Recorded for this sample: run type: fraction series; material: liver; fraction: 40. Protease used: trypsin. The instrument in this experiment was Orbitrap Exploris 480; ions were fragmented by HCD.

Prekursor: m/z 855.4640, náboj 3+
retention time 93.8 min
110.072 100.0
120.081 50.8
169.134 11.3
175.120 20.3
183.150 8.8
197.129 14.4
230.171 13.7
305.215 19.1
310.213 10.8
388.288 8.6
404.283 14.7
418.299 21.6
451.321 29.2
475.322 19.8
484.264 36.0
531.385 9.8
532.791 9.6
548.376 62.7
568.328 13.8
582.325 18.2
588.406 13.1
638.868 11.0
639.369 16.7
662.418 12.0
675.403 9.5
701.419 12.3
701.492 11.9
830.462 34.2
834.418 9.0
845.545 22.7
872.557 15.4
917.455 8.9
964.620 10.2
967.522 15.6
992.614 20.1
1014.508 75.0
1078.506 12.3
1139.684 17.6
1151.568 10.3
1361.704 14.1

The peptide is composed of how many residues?
Length: 20 residues.

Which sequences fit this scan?
1. (tmtpro)-LLGLSGFFPLHPM(ox)MITNAER: 90%
2. (tmtpro)-LLGLSGFFPLHPMM(ox)ITNAER: 5%
The site of the modification is ambiguous.

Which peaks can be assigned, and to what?
175.120 y1; 834.418 y7; 1078.506 y9; 418.299 b1; 531.385 b2; 588.406 b3; 701.492 b4; 845.545 b6; 992.614 b7; 1139.684 b8; 917.455 y8-CH4SO; 1014.508 y9-CH4SO; 1151.568 y10-CH4SO; 1361.704 y12-CH4SO; 964.620 a7; 110.072 imm. H; 120.081 imm. F; 305.215 tag ion